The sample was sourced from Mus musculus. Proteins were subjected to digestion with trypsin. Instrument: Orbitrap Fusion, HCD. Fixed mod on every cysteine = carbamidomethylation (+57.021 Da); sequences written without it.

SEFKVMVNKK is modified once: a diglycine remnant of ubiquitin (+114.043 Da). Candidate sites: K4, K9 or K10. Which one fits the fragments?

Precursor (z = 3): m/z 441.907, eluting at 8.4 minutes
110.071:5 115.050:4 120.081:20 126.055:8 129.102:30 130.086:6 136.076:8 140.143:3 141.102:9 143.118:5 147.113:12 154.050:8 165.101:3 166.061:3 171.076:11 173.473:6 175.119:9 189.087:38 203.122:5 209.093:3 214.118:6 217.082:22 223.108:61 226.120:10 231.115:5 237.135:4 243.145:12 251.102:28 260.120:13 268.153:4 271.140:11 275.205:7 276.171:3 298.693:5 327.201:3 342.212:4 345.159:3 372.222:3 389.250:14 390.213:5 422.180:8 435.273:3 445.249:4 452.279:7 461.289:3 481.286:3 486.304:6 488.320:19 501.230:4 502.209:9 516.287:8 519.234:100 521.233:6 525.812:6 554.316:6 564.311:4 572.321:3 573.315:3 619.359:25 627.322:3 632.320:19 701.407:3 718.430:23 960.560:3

The site that agrees with y4 at 488.320, y5 at 619.359 and y6 at 718.430 is K4 and not K9. When tested against y4 at 488.320, y5 at 619.359 and y6 at 718.430, the placement at K4 holds and the placement at K10 does not. Site assignment: K4 (SEFK(+114.04)VMVNKK).

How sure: high, 99%
Identified fragments: 120.081 = immonium F, 129.102 = y1-18, 130.086 = y1-17, 147.113 = y1, 189.087 = a2, 217.082 = b2, 275.205 = y2, 342.212 = int. VNK, 345.159 = int. MVN, 372.222 = y3-17, 389.250 = y3, 488.320 = y4, 554.316 = y8^2+, 572.321 = int. K(+114.04)VMV, 619.359 = y5, 701.407 = y6-17, 718.430 = y6, 960.560 = y7